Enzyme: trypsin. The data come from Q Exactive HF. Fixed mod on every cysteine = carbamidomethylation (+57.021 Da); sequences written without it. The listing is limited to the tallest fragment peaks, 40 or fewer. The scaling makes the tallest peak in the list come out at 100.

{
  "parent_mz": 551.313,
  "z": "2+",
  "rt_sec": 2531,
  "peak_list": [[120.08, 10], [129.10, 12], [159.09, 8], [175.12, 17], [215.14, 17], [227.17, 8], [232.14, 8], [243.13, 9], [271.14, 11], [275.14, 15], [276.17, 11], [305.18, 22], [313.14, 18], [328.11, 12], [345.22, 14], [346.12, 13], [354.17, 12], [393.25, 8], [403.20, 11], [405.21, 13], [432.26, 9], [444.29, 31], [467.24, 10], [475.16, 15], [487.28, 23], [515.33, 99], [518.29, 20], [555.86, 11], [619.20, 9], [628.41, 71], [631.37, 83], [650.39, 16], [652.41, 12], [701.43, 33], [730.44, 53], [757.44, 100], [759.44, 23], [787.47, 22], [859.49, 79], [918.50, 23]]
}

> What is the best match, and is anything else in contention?
ELEVLLETR
Estimated probability: 99%

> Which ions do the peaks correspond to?
y(1) = 175.12, a(2) = 215.14, b(2) = 243.13, y(2) = 276.17, b(3)-H2O = 354.17, y(3) = 405.21, y(4) = 518.29, y(5) = 631.37, y(6) = 730.44, y(7) = 859.49

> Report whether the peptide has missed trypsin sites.
Zero missed sites.

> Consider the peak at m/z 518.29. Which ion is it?
m/z 518.29 corresponds to y(4), i.e. the last 4 residues (LETR), charge 1+.

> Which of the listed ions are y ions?
y1, y2, y3, y4, y5, y6 and y7.